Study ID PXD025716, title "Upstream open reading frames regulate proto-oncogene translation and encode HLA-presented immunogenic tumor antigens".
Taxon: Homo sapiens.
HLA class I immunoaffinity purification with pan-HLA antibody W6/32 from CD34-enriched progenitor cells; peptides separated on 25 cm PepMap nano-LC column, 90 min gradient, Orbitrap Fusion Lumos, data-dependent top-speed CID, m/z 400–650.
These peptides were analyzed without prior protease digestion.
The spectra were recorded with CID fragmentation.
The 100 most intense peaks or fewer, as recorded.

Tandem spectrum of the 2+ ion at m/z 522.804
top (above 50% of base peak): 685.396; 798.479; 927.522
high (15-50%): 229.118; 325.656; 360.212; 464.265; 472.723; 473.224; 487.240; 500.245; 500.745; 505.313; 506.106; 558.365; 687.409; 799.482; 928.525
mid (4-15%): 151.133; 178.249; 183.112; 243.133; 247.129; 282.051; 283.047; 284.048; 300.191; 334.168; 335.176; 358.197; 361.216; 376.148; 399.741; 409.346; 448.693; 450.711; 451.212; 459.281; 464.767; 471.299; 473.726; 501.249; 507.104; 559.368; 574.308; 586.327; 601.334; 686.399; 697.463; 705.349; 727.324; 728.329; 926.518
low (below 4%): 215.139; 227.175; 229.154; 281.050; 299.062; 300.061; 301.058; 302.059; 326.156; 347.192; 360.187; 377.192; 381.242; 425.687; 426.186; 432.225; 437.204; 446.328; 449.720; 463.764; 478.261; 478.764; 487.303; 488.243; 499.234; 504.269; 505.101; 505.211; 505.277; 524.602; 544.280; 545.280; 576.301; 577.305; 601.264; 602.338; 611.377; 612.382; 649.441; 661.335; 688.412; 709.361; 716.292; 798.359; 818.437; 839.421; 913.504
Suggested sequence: ILIMDVIEV
Match confidence: 99%
Mods: none
Chemical formula: C48H85N9O14S
Backbone bonds with an ion: 7 of 8
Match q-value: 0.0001
Protein match: Cleavage and polyadenylation specificity factor subunit 1 (CPSF1, Q10570)
Protein positions: 1139-1147
Taxon: Homo sapiens
Neutral mass: 1043.593 Da
Residues whose order the peaks leave open: none
Matched peaks:
247.129: y2
360.212: y3
459.281: y4
574.308: y5
705.349: y6
818.437: y7
227.175: b2
471.299: b4
586.327: b5
685.396: b6
798.479: b7
927.522: b8
229.118: y2-H2O
913.504: y8-H2O
361.216: y3 M+1
686.399: b6 M+1
799.482: b7 M+1
928.525: b8 M+1